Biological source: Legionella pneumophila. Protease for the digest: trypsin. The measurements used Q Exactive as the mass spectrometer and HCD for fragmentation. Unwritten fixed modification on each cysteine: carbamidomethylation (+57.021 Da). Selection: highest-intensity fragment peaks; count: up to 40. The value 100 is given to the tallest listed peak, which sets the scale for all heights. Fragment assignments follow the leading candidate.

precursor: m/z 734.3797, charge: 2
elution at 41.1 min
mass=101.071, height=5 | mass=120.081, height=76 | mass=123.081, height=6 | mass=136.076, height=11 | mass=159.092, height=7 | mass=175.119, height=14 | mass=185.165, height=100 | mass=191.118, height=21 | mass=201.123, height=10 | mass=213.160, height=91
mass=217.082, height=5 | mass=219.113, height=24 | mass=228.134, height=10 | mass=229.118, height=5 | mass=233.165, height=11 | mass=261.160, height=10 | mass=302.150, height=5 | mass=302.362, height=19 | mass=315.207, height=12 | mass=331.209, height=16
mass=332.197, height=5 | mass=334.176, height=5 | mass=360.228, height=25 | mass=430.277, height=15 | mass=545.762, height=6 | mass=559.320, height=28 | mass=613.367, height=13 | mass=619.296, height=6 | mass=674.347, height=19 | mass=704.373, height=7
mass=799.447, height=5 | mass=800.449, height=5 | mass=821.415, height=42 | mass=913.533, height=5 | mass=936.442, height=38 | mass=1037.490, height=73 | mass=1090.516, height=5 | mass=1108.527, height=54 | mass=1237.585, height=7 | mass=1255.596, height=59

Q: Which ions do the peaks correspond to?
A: 175.12 y1, 331.21 y3, 430.28 y4, 559.32 y5, 674.35 y6, 821.42 y7, 936.44 y8, 1037.49 y9, 1108.53 y10, 1255.60 y11, 213.16 b2, 360.23 b3, 1090.52 y10-H2O, 545.76 y10-H2O++, 1237.59 y11-H2O, 619.30 y11-H2O++, 185.17 a2, 191.12 FA-CO internal, 201.12 EV-CO internal, 217.08 TD internal, 219.11 FA internal, 229.12 EV internal, 233.17 LF-CO internal, 261.16 LF internal, 332.20 LFA internal, 120.08 imm F

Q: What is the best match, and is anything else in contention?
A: VLFATDFDEVGVR
Probability: 99%

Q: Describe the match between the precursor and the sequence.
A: Calculation gives m/z 734.3775, hence an error of +2.9 ppm.

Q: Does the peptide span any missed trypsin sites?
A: No.